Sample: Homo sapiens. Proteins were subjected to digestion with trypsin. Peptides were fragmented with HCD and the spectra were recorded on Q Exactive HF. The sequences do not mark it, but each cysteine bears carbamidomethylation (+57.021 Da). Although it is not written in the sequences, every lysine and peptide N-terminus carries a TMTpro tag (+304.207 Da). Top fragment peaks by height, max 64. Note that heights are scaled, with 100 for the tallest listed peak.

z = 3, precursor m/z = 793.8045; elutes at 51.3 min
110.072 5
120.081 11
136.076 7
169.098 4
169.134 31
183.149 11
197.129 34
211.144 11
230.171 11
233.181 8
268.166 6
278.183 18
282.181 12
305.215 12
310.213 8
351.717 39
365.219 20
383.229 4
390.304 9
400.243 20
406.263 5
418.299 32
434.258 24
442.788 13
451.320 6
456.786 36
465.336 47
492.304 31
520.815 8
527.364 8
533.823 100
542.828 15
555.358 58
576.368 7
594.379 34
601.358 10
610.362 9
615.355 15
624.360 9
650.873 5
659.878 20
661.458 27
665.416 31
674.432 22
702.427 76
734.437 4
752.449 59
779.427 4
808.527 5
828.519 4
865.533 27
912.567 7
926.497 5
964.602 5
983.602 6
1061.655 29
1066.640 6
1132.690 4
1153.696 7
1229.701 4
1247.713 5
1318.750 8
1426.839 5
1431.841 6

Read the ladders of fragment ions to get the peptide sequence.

Precursor (3+) at m/z 793.8045: neutral mass 2378.392 Da.

Reading the y ions from the C-terminus, with water plus a proton (19.018) as the start:
y1 451.320: +432.302 = K(+304.21)
y2 594.379: +143.059 = E(+14.02)
y3 665.416: +71.037 = A
y4 752.449: +87.033 = S
y5 865.533: +113.084 = L/I
y6 964.602: +99.069 = V
y7 1061.655: +97.053 = P
y8 1132.690: +71.035 = A
Delta mass, final y ion to intact peptide (MH+): 1246.71 = residues not identified by this step

Take a proton (1.007) as the start and read the b series from the N-terminus:
b1 418.299: +417.292 = L/I with the terminal +304.21
b2 555.358: +137.059 = H
b3 702.427: +147.069 = F
b5 912.567: +210.140 = a gap that fits L/I + P (order open)
b6 983.602: +71.035 = A
b8 1247.713: +264.111 = a gap that fits T + Y (order open)
b9 1318.750: +71.037 = A

So far the sequence reads LHF<gap 210.140>A<gap 264.111>APVLSAE[Methyl]K, with masses in place of the unread parts. Each L may be isoleucine.

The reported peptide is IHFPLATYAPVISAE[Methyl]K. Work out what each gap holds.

The gap of 210.140 is PL, calculated 210.137.
The gap of 264.111 is TY, calculated 264.111.
The peptide's calculated mass is 2378.386 Da.

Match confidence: high
Fragment matches: imm. H (110.072), imm. F (120.081), imm. Y (136.076), internal-AP (169.098), internal-PV-CO (169.134), internal-PL-CO (183.149), internal-PV (197.129), internal-PL (211.144), internal-APV (268.166), b2++ (278.183), internal-PLA (282.181), intact tag (305.215), internal-PVI (310.213), b3++ (351.717), internal-PLAT (383.229), a1 (390.304), b4++ (400.243), b1 (418.299), y1 (451.320), b5++ (456.786), b6++ (492.304), a2 (527.364), b7-H2O++ (533.823), b7++ (542.828), b2 (555.358), y2-H2O (576.368), y2 (594.379), b8-H2O++ (615.355), b8++ (624.360), b9-H2O++ (650.873), b9++ (659.878), y3 (665.416), a3 (674.432), b3 (702.427), y4-H2O (734.437), y4 (752.449), y5 (865.533), b5 (912.567), y6 (964.602), b6 (983.602), y7 (1061.655), b7-H2O (1066.640), y8 (1132.690), b8-H2O (1229.701), b8 (1247.713), b9 (1318.750)